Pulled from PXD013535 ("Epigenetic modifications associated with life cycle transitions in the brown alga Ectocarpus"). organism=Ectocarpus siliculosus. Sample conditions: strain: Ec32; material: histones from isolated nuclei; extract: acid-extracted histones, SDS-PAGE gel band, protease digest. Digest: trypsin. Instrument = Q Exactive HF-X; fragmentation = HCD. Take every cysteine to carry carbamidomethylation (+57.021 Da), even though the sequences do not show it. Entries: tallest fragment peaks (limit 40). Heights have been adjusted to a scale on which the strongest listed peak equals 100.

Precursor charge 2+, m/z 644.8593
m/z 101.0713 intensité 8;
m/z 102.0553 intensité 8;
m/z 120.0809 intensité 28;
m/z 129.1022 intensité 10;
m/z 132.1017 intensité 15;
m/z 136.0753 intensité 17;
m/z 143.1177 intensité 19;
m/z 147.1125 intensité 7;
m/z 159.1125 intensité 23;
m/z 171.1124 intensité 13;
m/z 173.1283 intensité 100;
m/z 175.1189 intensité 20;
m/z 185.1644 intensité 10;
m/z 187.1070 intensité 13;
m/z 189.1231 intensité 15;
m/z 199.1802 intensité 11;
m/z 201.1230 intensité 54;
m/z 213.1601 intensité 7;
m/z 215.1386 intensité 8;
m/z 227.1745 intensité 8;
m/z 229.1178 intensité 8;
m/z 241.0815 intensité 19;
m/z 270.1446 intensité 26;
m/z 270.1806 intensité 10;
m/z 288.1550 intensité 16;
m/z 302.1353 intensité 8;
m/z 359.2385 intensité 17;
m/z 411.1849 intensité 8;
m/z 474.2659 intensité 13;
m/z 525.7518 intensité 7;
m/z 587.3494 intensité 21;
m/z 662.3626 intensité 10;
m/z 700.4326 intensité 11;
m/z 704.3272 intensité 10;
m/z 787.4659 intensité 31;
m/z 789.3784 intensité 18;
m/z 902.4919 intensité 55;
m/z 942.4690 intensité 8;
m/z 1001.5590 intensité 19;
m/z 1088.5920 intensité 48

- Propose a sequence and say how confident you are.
  SLSVDSLLDALR (99%)

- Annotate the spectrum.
  175.1189 → y1
359.2385 → y3
474.2659 → y4
587.3494 → y5
700.4326 → y6
787.4659 → y7
902.4919 → y8
1001.5590 → y9
1088.5920 → y10
201.1230 → b2
288.1550 → b3
270.1446 → b3-18
173.1283 → a2
159.1125 → internal SV-28
187.1070 → internal SV
199.1802 → internal LL-28
227.1745 → internal LL
229.1178 → internal LD
302.1353 → internal SVD